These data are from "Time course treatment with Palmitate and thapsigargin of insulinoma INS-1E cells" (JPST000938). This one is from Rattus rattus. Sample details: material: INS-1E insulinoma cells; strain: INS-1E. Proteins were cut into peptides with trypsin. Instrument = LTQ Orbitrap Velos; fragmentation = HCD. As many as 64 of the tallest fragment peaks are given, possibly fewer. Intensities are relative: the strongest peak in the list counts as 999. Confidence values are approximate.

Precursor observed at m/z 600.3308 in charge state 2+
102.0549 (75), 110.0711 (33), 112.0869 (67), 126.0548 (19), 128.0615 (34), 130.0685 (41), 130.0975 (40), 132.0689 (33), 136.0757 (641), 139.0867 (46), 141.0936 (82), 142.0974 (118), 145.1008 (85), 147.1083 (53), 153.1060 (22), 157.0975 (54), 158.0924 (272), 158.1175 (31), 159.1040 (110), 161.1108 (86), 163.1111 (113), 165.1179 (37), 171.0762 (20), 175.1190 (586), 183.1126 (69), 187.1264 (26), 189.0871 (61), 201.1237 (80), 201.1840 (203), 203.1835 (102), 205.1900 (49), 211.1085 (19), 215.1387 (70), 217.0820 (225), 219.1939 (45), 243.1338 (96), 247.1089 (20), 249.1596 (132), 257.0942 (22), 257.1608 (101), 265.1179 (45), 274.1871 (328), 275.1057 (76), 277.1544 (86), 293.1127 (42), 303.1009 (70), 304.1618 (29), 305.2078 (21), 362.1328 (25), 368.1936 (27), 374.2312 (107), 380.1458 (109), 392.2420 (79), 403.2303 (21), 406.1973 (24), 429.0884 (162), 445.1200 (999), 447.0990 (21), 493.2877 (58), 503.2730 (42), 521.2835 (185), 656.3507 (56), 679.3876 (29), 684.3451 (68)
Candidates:
1) (itraq8)-SEYLEVR, very high
Modified residues: an iTRAQ 8-plex tag on the N-terminus
Error: -2.5 ppm
Matched intensity: 39%
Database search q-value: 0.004
Measured neutral mass: 1198.647 Da
Stretches of unproven order: none
Peak assignments: 102.0549 immonium E; 112.0869 immonium R-NH3; 136.0757 immonium Y; 158.0924 y(1)-NH3; 175.1190 y(1); 257.1608 y(2)-NH3; 274.1871 y(2); 305.2078 tag ion; 392.2420 b(1); 403.2303 y(3); 406.1973 internal EYL; 493.2877 a(2); 503.2730 b(2)-H2O; 521.2835 b(2); 656.3507 a(3); 679.3876 y(5); 684.3451 b(3)